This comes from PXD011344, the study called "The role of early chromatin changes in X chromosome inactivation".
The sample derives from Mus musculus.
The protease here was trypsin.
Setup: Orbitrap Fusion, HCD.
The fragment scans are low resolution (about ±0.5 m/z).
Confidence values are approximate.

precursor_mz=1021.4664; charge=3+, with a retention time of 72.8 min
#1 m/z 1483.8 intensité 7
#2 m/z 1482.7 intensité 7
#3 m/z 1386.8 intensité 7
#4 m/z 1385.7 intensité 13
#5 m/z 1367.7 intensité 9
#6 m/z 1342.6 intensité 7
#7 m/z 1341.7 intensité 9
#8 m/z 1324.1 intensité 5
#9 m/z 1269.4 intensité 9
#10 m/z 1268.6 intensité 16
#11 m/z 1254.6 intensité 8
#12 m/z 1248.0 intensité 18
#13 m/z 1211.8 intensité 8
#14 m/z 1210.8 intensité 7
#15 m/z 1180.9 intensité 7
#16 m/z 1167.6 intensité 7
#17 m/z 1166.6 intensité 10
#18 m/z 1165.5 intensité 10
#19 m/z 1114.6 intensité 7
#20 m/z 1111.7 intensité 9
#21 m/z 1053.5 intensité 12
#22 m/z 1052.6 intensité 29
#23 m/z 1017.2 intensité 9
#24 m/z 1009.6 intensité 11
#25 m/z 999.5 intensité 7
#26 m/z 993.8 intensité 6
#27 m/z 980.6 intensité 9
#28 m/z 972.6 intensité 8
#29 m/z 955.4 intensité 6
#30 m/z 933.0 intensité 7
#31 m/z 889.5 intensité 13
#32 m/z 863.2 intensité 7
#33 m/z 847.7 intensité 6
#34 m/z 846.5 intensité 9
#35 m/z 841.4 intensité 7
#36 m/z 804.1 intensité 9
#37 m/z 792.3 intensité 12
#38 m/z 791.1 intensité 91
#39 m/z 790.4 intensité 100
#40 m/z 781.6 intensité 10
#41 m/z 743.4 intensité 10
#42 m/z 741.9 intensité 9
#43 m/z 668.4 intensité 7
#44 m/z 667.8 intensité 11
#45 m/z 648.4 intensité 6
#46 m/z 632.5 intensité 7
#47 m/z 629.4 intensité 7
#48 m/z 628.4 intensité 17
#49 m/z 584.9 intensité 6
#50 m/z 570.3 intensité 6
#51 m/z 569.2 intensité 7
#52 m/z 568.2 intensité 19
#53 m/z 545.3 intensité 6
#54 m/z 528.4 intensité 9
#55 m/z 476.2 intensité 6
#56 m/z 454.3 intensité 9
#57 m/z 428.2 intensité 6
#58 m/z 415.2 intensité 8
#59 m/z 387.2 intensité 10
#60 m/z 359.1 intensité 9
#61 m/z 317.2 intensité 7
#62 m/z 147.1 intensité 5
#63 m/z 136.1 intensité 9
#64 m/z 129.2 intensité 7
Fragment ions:
ion	m/z
y1 +K	147.1
y3 +AV	317.2
y4 +H	454.3
y8	889.5
y9 +Y	1052.6
y10 +I	1165.5
y12 +GY	1385.7
y20^2	1111.7
y22^2 +PT	1210.8
b5	476.2
b8 +S[Phospho]PT	841.4
b11 +PDI	1166.6
y1-H2O	129.2
y12-H2O	1367.7
b4-H2O	359.1
b6-H3PO4	545.3
b8-H3PO4	743.4
b10-H3PO4	955.4
b15-H3PO4^2 or y13^2	741.9
y14^2 or b16-H3PO4^2	790.4
immonium Y	136.1
b11 M+1	1167.6
y12 M+1	1386.8
Sequence: MSSAVS[Phospho]PTPDITSEPPGYIYSSNFHAVK
Probability: 80%
Close rivals: MSSAVSPT[Phospho]PDITSEPPGYIYSSNFHAVK 10%
Too few site-determining ions to place the modification firmly.